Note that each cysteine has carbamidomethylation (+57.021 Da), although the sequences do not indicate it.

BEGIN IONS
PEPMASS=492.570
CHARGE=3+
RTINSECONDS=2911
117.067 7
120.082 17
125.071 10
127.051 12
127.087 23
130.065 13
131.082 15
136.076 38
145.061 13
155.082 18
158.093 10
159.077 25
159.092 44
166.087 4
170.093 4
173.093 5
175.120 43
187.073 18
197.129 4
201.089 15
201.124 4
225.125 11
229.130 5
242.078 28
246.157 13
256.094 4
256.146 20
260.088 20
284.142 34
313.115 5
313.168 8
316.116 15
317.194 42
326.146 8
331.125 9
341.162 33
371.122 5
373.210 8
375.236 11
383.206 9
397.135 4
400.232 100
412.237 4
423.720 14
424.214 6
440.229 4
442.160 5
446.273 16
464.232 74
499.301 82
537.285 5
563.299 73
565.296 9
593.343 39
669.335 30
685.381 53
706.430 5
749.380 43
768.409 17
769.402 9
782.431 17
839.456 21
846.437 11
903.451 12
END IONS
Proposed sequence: GSDAELGPWVM(ox)AAR (very strong)
Formula: C63H98N18O21S
Monoisotopic mass: 1474.6875 Da
Explained intensity: 63%
Backbone bonds with an ion: 11 of 13
Neutral mass: 1474.688 Da
Annotated peaks: 400.232 (y4-64) | 499.301 (y5-64) | 464.232 (y4) | 563.299 (y5) | 685.381 (y6-64) | 159.092 (imm(W)) | 175.120 (y1) | 749.380 (y6) | 317.194 (y3) | 341.162 (internal GPW) | 242.078 (b3-18) | 839.456 (y8-64) | 260.088 (b3) | 782.431 (y7-64) | 316.116 (internal DAE) | 423.720 (y7^2) | 145.061 (b2) | 246.157 (y2) | 127.051 (b2-18) | 903.451 (y8) | 846.437 (y7) | 158.093 (y1-17) | 331.125 (b4) | 117.067 (a2) | 313.115 (b4-18) | 229.130 (y2-17) | 442.160 (b5-18) | 440.229 (internal GPWV)

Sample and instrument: Sample source (organism): Homo sapiens. The peptides result from digestion with trypsin. MS/MS fragmentation: HCD.